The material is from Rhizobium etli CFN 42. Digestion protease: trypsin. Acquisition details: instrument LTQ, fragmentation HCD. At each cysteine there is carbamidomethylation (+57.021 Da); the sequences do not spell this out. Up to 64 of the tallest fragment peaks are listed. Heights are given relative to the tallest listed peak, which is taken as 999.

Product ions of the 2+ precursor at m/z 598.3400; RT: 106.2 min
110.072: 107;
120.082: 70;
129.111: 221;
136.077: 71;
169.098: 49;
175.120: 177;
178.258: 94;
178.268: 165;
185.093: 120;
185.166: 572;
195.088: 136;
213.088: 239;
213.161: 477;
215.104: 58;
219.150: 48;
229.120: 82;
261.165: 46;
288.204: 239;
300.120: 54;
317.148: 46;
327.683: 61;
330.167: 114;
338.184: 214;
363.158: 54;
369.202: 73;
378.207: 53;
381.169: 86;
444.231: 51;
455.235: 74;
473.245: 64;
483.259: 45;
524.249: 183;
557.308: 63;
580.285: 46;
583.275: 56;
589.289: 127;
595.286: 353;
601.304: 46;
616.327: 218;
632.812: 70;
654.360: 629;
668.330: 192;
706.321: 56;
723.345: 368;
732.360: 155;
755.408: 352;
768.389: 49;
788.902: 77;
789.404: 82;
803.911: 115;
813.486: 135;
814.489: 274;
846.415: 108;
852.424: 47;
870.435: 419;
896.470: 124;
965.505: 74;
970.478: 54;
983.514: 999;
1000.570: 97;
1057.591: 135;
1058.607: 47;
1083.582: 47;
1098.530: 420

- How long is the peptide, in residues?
  11 residues in total.

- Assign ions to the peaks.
  175.120 [y1 +R], 288.204 [y2 +L], 557.308 [y5 +GPD], 654.360 [y6 +P], 327.683 [y6 2+], 755.408 [y7 +T], 378.207 [y7 2+], 870.435 [y8 +D], 983.514 [y9 +I], 213.161 [b2 +IV], 483.259 [y4-NH3], 369.202 [y7-H2O 2+], 852.424 [y8-H2O], 965.505 [y9-H2O], 185.166 [a2], 185.093 [int. PD-CO], 213.088 [int. PD], 229.120 [int. ID], 330.167 [int. IDT]

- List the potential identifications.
  IVIDTPGPDLR (near certain)